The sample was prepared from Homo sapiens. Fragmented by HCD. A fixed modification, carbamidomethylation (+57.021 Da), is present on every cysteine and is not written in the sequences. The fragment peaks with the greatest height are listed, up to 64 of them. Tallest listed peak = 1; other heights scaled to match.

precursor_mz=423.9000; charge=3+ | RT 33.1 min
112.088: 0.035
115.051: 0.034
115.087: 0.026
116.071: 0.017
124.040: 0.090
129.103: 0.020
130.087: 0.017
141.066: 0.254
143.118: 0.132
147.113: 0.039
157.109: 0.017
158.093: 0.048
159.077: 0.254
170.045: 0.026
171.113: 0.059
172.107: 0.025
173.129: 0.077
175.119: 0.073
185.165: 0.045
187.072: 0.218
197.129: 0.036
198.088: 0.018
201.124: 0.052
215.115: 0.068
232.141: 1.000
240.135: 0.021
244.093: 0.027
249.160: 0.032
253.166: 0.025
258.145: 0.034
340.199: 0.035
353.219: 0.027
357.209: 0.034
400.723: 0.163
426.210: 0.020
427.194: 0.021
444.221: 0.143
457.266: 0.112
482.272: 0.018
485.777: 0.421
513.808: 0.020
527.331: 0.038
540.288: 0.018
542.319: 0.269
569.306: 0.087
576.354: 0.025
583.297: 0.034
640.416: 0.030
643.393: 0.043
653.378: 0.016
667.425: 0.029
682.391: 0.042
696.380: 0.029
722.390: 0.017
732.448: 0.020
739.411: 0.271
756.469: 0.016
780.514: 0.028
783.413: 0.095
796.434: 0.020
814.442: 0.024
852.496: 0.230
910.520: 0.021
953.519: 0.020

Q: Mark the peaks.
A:
y1 +R: 175.119
y2 +G: 232.141
y4 +PD: 444.221
y6++ +LR: 357.209
y7++ +S: 400.723
y8++ +I: 457.266
y9++ +G: 485.777
y10++ +L: 542.319
b2 +GE: 187.072
y1-H2O: 157.109
y1-NH3: 158.093
y2-NH3: 215.115
y4-H2O: 426.210
y4-NH3: 427.194
y5-NH3: 583.297
y6-NH3: 696.380
y7-NH3: 783.413
y9-NH3: 953.519
a2: 159.077
int LG-CO: 143.118
int LG: 171.113
int IS-CO: 173.129
int IS: 201.124
int GIS-H2O: 240.135
int GIS: 258.145
int LRPD: 482.272
Imm-R-NH3: 112.088

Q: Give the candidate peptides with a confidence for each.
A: GELGISLRPDGR
Estimated confidence: highly likely

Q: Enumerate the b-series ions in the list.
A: b2.

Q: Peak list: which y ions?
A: y1, y2, y4, y6, y7, y8, y9 and y10.

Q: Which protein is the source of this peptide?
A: Phenazine biosynthesis-like domain-containing protein (PBLD, P30039), residues 260 to 271.